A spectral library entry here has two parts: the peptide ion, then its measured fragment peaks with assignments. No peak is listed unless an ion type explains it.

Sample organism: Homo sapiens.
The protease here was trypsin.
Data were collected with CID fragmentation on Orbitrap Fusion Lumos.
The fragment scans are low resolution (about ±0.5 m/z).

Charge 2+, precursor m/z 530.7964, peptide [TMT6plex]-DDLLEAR
• <mz>158.1</mz><i>2.0</i> y1-NH3
• <mz>175.2</mz><i>5.7</i> y1
• <mz>229.2</mz><i>4.5</i> y2-NH3
• <mz>246.2</mz><i>53.2</i> y2
• <mz>345.2</mz><i>6.4</i> b1
• <mz>375.2</mz><i>1.2</i> y3
• <mz>460.3</mz><i>32.9</i> b2
• <mz>521.9</mz><i>6.9</i> prec-H2O++
• <mz>573.4</mz><i>10.6</i> b3
• <mz>601.5</mz><i>31.7</i> y5
• <mz>658.4</mz><i>2.1</i> a4
• <mz>686.5</mz><i>19.8</i> b4
• <mz>716.6</mz><i>14.8</i> y6
• <mz>787.5</mz><i>6.0</i> a5
• <mz>815.5</mz><i>100.0</i> b5
• <mz>886.5</mz><i>10.6</i> b6
Confidence: almost certain, 99%

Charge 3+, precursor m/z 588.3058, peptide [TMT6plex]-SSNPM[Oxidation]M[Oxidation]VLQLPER
• <mz>376.3</mz><i>12.9</i> a2
• <mz>401.2</mz><i>43.5</i> y3
• <mz>402.2</mz><i>13.7</i> y3 isotope
• <mz>455.4</mz><i>40.2</i> b6++
• <mz>501.4</mz><i>9.8</i> y8++
• <mz>505.0</mz><i>100.0</i> b7++
• <mz>514.3</mz><i>22.4</i> y4
• <mz>518.3</mz><i>24.7</i> b3
• <mz>519.3</mz><i>8.7</i> b3 isotope
• <mz>561.5</mz><i>62.5</i> b8++
• <mz>582.6</mz><i>7.7</i> prec-H2O+++
• <mz>623.6</mz><i>33.0</i> y10++
• <mz>624.4</mz><i>9.9</i> y5-H2O
• <mz>625.6</mz><i>12.6</i> b9++
• <mz>642.3</mz><i>22.9</i> y5
• <mz>682.2</mz><i>71.5</i> b10++
• <mz>755.5</mz><i>21.5</i> y6
• <mz>854.4</mz><i>6.8</i> y7
Confidence: almost certain, 99%